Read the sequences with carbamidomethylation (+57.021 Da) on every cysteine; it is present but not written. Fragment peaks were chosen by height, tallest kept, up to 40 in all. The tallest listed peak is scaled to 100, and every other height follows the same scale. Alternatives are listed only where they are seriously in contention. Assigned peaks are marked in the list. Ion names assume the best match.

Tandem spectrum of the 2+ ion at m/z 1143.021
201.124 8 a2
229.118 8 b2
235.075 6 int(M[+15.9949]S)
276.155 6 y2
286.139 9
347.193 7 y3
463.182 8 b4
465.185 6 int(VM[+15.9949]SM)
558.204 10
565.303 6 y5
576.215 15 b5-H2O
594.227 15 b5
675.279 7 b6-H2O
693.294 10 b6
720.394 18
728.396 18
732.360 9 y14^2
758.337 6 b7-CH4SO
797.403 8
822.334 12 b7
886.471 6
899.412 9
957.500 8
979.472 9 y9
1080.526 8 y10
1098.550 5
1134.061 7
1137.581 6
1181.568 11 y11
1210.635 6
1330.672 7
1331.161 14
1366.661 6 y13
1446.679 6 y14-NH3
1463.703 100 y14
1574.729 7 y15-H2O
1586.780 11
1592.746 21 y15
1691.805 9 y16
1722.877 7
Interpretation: EVM[+15.9949]SMVEPGQTTGELDAFAEK, 0.70; EVMSM[+15.9949]VEPGQTTGELDAFAEK, 0.30
The peaks do not settle the modification site.
Measured neutral mass: 2284.027 Da

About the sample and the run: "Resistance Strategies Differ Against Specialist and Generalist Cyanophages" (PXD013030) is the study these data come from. Conditions of this sample: organism: Synechococcus; treatment: cyanophage infection. Digest: trypsin. Acquisition: HCD on Q Exactive.